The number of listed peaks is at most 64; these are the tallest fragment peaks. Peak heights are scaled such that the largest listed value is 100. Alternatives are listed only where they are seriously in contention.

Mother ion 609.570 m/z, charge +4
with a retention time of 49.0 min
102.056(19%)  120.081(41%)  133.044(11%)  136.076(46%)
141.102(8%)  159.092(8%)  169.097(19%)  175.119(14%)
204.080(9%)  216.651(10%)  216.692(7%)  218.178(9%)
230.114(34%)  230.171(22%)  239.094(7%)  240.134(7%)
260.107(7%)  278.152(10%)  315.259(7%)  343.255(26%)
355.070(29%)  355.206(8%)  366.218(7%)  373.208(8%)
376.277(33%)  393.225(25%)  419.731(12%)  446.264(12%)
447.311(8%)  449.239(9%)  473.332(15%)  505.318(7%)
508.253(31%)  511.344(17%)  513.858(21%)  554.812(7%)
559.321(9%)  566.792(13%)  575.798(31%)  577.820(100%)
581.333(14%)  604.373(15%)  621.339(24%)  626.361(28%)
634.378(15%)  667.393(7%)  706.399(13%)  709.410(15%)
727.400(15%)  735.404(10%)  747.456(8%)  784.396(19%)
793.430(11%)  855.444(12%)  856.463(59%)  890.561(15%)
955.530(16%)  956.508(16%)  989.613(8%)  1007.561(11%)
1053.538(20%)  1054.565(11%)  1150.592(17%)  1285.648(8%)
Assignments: y1 175.119, y3 393.225, y4 508.253, y5 621.339, y6 784.396, y7 855.444, y9 1053.538, y10 1150.592, y10++ 575.798, b1 343.255, b3 511.344, b6 856.463, b7 955.530, y10-H2O++ 566.792, b5-H2O 709.410, a1 315.259, PA-CO internal 141.102, PA internal 169.097, VC[Carbamidomethyl] internal 260.107, TAYI internal 449.239, Imm-E 102.056, Imm-F 120.081, Imm-C(cam) 133.044, Imm-Y 136.076, tag ion 230.171
Best hit: [TMT6plex]-LPADTEVVC[Carbamidomethyl]APPTAYIDFAR
Probability correct: 99%
Modified residues: a TMT 6/10/11-plex tag on the N-terminus and carbamidomethylation on C9
Precursor neutral mass: 2434.251 Da

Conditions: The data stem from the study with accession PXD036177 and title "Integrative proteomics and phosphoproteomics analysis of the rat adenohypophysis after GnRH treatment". Sampled organism(s): Rattus norvegicus. Experimental condition: material: adenohypophysis; multiplexed conditions: negative control and GnRH (gonadorelin) treated. Proteins were subjected to digestion with trypsin. Mass spectrometer: Q Exactive HF. Fragmentation method: HCD.